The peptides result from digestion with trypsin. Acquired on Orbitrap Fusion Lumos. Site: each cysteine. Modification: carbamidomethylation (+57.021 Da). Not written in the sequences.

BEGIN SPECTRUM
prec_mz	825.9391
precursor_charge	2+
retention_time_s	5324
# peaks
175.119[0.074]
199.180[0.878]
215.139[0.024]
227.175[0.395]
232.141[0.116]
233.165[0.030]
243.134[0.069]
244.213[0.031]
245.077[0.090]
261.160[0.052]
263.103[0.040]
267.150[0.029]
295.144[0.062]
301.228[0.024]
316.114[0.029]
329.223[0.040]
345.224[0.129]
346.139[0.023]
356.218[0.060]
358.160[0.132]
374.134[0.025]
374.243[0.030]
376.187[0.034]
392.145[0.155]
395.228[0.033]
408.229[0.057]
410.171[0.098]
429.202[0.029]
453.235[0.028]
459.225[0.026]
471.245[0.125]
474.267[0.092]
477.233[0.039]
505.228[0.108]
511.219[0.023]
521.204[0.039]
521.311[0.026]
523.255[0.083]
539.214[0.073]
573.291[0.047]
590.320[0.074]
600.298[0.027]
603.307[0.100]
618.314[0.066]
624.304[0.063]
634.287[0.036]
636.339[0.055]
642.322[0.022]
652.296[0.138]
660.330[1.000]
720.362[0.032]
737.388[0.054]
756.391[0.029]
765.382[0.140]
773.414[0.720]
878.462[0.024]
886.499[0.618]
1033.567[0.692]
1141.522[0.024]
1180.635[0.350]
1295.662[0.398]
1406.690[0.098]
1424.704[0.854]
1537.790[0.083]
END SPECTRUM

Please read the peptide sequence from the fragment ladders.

Taking the precursor at m/z 825.9391 with its charge of 2+, we get a neutral mass of 1649.864 Da.

We read the y series from the C-terminus, starting from water plus a proton (19.018):
y1 175.119: +156.101 = R
y2 232.141: +57.022 = G
y3 345.224: +113.083 = L/I
y4 474.267: +129.043 = E
y5 603.307: +129.040 = E
y6 660.330: +57.023 = G
y7 773.414: +113.084 = L/I
y8 886.499: +113.085 = L/I
y9 1033.567: +147.068 = F
y10 1180.635: +147.068 = F
y11 1295.662: +115.027 = D
y12 1424.704: +129.042 = E
y13 1537.790: +113.086 = L/I
Final y -> MH+: 113.08 = L/I

b ions read from the N-terminal end; the starting point is a proton (1.007):
b2 227.175: +226.168 = tentatively L/I + L/I
b3 356.218: +129.043 = E
b4 471.245: +115.027 = D
b5 618.314: +147.069 = F
b6 765.382: +147.068 = F
b7 878.462: +113.080 = L/I

IIEDFFLLGEELGR, calculated mass 1649.866 Da, is the peptide that was matched. Telling L from I takes more than these masses.

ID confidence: 99%
Fragment assignments: 175.119 -> y1 +R, 232.141 -> y2 +G, 345.224 -> y3 +L, 474.267 -> y4 +E, 603.307 -> y5 +E, 660.330 -> y6 +G, 773.414 -> y7 +L, 886.499 -> y8 +L, 1033.567 -> y9 +F, 1180.635 -> y10 +F, 1295.662 -> y11 +D, 1424.704 -> y12 +E, 1537.790 -> y13 +I, 227.175 -> b2 +II, 356.218 -> b3 +E, 471.245 -> b4 +D, 618.314 -> b5 +F, 765.382 -> b6 +F, 878.462 -> b7 +L, 642.322 -> y6-H2O, 756.391 -> y7-NH3, 1406.690 -> y12-H2O, 453.235 -> b4-H2O, 600.298 -> b5-H2O, 199.180 -> a2, 590.320 -> a5, 737.388 -> a6, 215.139 -> int. IE-CO, 233.165 -> int. FL-CO, 243.134 -> int. IE, 245.077 -> int. ED, 261.160 -> int. FL, 263.103 -> int. DF, 267.150 -> int. FF-CO, 295.144 -> int. FF, 316.114 -> int. GEE, 358.160 -> int. IED, 374.134 -> int. EDF-H2O, 374.243 -> int. FLL, 392.145 -> int. EDF, 408.229 -> int. FFL, 410.171 -> int. DFF, 505.228 -> int. IEDF, 521.311 -> int. FFLL, 523.255 -> int. DFFL, 539.214 -> int. EDFF